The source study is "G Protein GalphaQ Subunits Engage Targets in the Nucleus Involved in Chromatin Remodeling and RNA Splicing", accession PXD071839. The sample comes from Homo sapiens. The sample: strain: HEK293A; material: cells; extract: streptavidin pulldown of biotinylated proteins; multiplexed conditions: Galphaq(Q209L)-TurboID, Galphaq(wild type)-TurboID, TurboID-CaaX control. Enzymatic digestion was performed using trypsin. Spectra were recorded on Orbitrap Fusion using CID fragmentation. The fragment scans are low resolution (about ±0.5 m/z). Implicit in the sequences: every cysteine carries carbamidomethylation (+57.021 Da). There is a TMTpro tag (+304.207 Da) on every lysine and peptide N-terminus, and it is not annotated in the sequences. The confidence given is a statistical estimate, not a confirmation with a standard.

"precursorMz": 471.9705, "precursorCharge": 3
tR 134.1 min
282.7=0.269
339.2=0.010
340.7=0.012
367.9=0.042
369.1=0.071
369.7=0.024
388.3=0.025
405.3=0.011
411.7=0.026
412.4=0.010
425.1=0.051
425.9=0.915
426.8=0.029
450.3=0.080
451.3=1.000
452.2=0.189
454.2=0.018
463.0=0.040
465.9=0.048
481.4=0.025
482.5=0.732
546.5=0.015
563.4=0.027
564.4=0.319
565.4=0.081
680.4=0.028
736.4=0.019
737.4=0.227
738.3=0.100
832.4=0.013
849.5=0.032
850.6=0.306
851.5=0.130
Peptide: FVEGLLK (prob. 95%); else FGDLILK (prob. 5%)
More than one sequence is compatible with the scan.
Modifications: only the fixed ones | Calculated monoisotopic mass: 1412.8888 Da | Precursor mass error: +0.6 ppm | Intensity explained: 86% | Neutral mass: 1412.890 Da
Interpreted peaks under the best match:
m/z 282.7: y2++
m/z 367.9: y4++
m/z 369.1: b4++
m/z 425.9: b5++
m/z 451.3: y1
m/z 482.5: b6++
m/z 564.4: y2
m/z 565.4: y2 iso1
m/z 680.4: b3
m/z 737.4: b4
m/z 738.3: b4 iso1
m/z 850.6: b5
m/z 851.5: b5 iso1